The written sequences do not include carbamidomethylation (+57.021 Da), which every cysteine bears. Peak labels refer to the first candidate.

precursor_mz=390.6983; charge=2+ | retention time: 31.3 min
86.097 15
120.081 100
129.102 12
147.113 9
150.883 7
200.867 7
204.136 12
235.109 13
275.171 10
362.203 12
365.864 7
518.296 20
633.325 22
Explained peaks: 120.081 = imm F, 129.102 = y1-H2O+, 147.113 = y1+, 204.136 = y2+, 235.109 = a2+, 275.171 = y3+, 362.203 = y4+, 518.296 = y6+, 633.325 = y7+
Interpretation: FDGVSAGK
How sure: very high
Runners-up: none close
PTMs: none
Chemical formula: C34H53N9O12
Theoretical neutral mass: 779.3814 Da
Intensity explained: 85%
Bond coverage: 6 of 7
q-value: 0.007
From protein: Hydroxymethylglutaryl-CoA synthase (BV898_14294, A0A1W0W885)
Residues: 57-64
Precursor neutral mass: 779.382 Da

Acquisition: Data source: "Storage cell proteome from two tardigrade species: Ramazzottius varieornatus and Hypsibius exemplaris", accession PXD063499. Organisms in this study: Ramazzottius varieornatus and Hypsibius exemplaris. The sample: material: storage cells; treatment: starved 48 h. Digestion enzyme: trypsin. Instrument used: Orbitrap Exploris 480. Fragmentation used: HCD.